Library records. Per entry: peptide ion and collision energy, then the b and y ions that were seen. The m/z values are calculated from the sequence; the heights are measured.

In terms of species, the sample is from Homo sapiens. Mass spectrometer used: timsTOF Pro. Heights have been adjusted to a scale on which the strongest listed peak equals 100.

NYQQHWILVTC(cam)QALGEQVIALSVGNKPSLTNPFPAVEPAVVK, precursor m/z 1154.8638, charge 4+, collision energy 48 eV
- 406.172 : 40.7 = b3
- 455.274 : 100.0 = y9(2+)
- 513.340 : 39.0 = y5
- 577.334 : 52.5 = y11(2+)
- 591.806 : 51.7 = b9(2+)
- 634.356 : 61.9 = y12(2+)
- 642.382 : 41.5 = y6
- 671.290 : 30.5 = b5
- 722.346 : 51.7 = b11(2+)
- 741.451 : 8.5 = y7
- 812.488 : 78.0 = y8
- 821.893 : 59.3 = b13(2+)
- 857.369 : 33.1 = b6
- 897.512 : 76.3 = y17(2+)
- 906.946 : 39.0 = b15(2+)
- 909.540 : 68.7 = y9
- 954.533 : 46.6 = y18(2+)
- 970.453 : 9.3 = b7
- 971.467 : 39.8 = b16(2+)
- 983.044 : 53.4 = y19(2+)
- 1032.578 : 20.3 = y20(2+)
- 1035.497 : 50.8 = b17(2+)
- 1056.609 : 18.6 = y10
- 1076.094 : 39.0 = y21(2+)
- 1083.537 : 34.7 = b8
- 1085.031 : 40.7 = b18(2+)
- 1132.636 : 43.2 = y22(2+)
- 1141.573 : 83.9 = b19(2+)
- 1153.662 : 48.3 = y11
- 1168.155 : 44.9 = y23(2+)
- 1177.092 : 36.5 = b20(2+)
- 1182.605 : 20.3 = b9
- 1224.697 : 36.5 = y24(2+)
- 1233.634 : 38.1 = b21(2+)
- 1274.231 : 44.9 = y25(2+)
- 1277.150 : 28.0 = b22(2+)
- 1338.260 : 39.8 = y26(2+)
- 1431.292 : 58.5 = y28(2+)
- 1487.834 : 25.4 = y29(2+)

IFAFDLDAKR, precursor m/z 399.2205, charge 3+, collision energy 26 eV
- 332.197 : 79.4 = b3
- 374.251 : 48.6 = y3
- 489.278 : 43.1 = y4
- 602.362 : 100.0 = y5
- 717.389 : 65.1 = y6
- 864.457 : 58.2 = y7
- 935.495 : 44.5 = y8

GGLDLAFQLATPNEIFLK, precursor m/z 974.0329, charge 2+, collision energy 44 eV
- 228.134 : 32.3 = b3
- 260.197 : 35.8 = y2
- 343.161 : 46.6 = b4
- 407.265 : 25.5 = y3
- 456.245 : 26.0 = b5
- 520.349 : 59.3 = y4
- 527.282 : 100.0 = b6
- 649.392 : 21.1 = y5
- 674.351 : 66.7 = b7
- 802.409 : 36.3 = b8
- 860.488 : 41.2 = y7
- 915.493 : 19.1 = b9
- 961.535 : 54.4 = y8
- 986.531 : 18.6 = b10
- 1032.572 : 41.7 = y9
- 1087.578 : 32.3 = b11
- 1145.656 : 27.0 = y10
- 1273.715 : 15.2 = y11
- 1420.783 : 21.6 = y12
- 1491.821 : 12.3 = y13

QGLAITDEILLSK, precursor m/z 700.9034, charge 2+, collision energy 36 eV
- 234.145 : 64.0 = y2
- 299.171 : 88.8 = b3
- 347.229 : 16.8 = y3
- 370.208 : 24.0 = b4
- 460.313 : 100.0 = y4
- 483.293 : 17.6 = b5
- 573.397 : 8.0 = y5
- 584.340 : 21.6 = b6
- 702.440 : 59.2 = y6
- 817.467 : 68.0 = y7
- 828.410 : 32.0 = b8
- 918.514 : 43.2 = y8
- 1031.598 : 51.2 = y9
- 1102.635 : 55.2 = y10
- 1215.719 : 34.4 = y11

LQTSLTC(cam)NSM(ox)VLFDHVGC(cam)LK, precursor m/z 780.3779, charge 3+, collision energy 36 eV
- 242.150 : 100.0 = b2
- 260.197 : 17.7 = y2
- 343.198 : 45.4 = b3
- 420.228 : 28.6 = y3
- 430.230 : 62.2 = b4
- 477.249 : 86.6 = y4
- 543.314 : 37.0 = b5
- 544.781 : 22.7 = y9(2+)
- 576.317 : 35.3 = y5
- 594.316 : 41.2 = y10(2+)
- 644.361 : 26.0 = b6
- 667.833 : 63.9 = y11(2+)
- 711.349 : 32.8 = y12(2+)
- 713.376 : 9.2 = y6
- 768.371 : 62.2 = y13(2+)
- 804.392 : 52.9 = b7
- 828.403 : 23.5 = y7
- 848.386 : 44.5 = y14(2+)
- 882.408 : 34.4 = b15(2+)
- 898.910 : 45.4 = y15(2+)
- 955.452 : 19.3 = y16(2+)
- 975.472 : 17.7 = y8
- 998.968 : 34.4 = y17(2+)
- 1005.467 : 68.1 = b9
- 1040.469 : 65.5 = b18(2+)
- 1049.492 : 42.0 = y18(2+)
- 1088.556 : 30.2 = y9
- 1113.521 : 55.5 = y19(2+)
- 1187.624 : 45.4 = y10
- 1421.692 : 9.2 = y12

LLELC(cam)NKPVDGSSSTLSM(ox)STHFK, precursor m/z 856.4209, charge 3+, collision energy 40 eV
- 294.181 : 17.0 = y2
- 356.218 : 100.0 = b3
- 469.302 : 6.7 = b4
- 483.739 : 48.5 = y8(2+)
- 532.288 : 13.9 = y4
- 534.263 : 60.6 = y9(2+)
- 619.320 : 34.5 = y5
- 620.324 : 36.4 = b11(2+)
- 621.295 : 38.2 = y11(2+)
- 629.333 : 24.2 = b5
- 693.322 : 26.0 = y13(2+)
- 743.376 : 22.4 = b6
- 766.355 : 35.2 = y6
- 801.396 : 16.4 = b15(2+)
- 848.896 : 36.4 = y16(2+)
- 853.387 : 23.0 = y7
- 857.938 : 50.3 = b16(2+)
- 871.471 : 25.5 = b7
- 912.943 : 47.3 = y17(2+)
- 966.471 : 52.7 = y8
- 1049.980 : 25.5 = y19(2+)
- 1067.519 : 14.6 = y9
- 1106.522 : 17.0 = y20(2+)
- 1154.551 : 6.1 = y10
- 1171.044 : 15.8 = y21(2+)
- 1182.619 : 14.6 = b10
- 1211.075 : 41.8 = b22(2+)
- 1227.586 : 38.8 = y22(2+)
- 1239.640 : 15.8 = b11
- 1241.583 : 27.3 = y11
- 1326.672 : 13.9 = b12
- 1385.637 : 6.7 = y13